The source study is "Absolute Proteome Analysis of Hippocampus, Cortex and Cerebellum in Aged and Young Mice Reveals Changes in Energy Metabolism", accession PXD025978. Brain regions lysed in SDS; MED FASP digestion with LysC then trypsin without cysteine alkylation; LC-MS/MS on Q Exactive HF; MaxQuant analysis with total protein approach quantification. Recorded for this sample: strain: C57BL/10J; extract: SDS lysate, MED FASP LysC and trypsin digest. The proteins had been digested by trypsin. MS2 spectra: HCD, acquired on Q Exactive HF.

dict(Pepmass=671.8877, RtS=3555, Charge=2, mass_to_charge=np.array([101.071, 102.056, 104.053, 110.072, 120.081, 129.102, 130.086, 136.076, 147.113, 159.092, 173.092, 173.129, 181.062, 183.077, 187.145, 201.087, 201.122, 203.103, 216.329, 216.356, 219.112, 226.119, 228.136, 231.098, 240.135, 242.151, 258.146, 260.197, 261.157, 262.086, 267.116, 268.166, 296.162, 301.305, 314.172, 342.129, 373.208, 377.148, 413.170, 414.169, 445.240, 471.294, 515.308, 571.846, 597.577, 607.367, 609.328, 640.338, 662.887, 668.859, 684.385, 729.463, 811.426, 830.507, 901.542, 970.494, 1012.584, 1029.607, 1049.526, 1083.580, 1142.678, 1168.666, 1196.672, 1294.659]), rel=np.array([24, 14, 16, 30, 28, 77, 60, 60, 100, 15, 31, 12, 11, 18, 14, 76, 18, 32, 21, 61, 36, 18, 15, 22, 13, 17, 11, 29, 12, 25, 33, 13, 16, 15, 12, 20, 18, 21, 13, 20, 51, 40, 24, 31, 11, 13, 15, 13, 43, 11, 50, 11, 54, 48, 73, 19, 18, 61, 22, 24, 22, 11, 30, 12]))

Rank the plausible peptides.
EAIQATARELLK
ID confidence: high

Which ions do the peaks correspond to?
mz,ion
101.071,Q immonium
102.056,a1
129.102,y1-H2O
130.086,y1-NH3
147.113,y1
173.092,a2
183.077,b2-H2O
201.087,b2
242.151,int(IQ)
260.197,y2
296.162,b3-H2O
314.172,b3
515.308,y9++
571.846,y10++
607.367,y11++
662.887,p-H2O++
729.463,y6
830.507,y7
901.542,y8
970.494,b9
1012.584,y9-NH3
1029.607,y9
1083.580,b10
1142.678,y10
1168.666,a11
1196.672,b11

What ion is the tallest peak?
The m/z 147.113 peak is y1, meaning the last residue (K), charge 1+.

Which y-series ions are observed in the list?
y1, y2, y6, y7, y8, y9, y10 and y11.